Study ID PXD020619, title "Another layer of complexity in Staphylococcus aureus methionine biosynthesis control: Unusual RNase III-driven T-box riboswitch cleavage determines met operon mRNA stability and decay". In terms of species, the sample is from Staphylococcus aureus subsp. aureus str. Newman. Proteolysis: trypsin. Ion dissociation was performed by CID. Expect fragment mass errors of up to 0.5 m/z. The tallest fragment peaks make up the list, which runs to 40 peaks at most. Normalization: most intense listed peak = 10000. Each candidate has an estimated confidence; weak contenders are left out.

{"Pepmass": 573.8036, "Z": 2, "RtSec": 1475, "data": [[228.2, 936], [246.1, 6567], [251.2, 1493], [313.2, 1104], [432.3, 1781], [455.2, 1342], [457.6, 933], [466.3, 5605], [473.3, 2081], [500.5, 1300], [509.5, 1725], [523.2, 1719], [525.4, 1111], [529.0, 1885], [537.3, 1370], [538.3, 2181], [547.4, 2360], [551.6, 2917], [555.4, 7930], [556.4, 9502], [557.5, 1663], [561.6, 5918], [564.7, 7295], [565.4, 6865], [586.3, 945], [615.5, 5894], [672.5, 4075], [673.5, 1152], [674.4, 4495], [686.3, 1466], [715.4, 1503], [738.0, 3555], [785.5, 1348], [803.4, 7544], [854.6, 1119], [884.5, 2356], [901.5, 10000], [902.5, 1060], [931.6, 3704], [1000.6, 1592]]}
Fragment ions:
246.1: y2
432.3: y4
674.4: y6
803.4: y7
931.6: y8
466.3: y8(2+)
473.3: b4
586.3: b5
715.4: b6
901.5: b8
1000.6: b9
228.2: y2-H2O
785.5: y7-H2O
455.2: b4-H2O
884.5: b8-NH3
564.7: prec-H2O(2+)
902.5: b8 13C
Matches:
* TNKEIEADVK (99%)
Modifications: none
Formula: C48H83N13O19
Calculated monoisotopic mass: 1145.5928 Da
Intensity explained: 46%
Bond coverage: 7 of 9
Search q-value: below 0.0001
Taxon: Staphylococcus aureus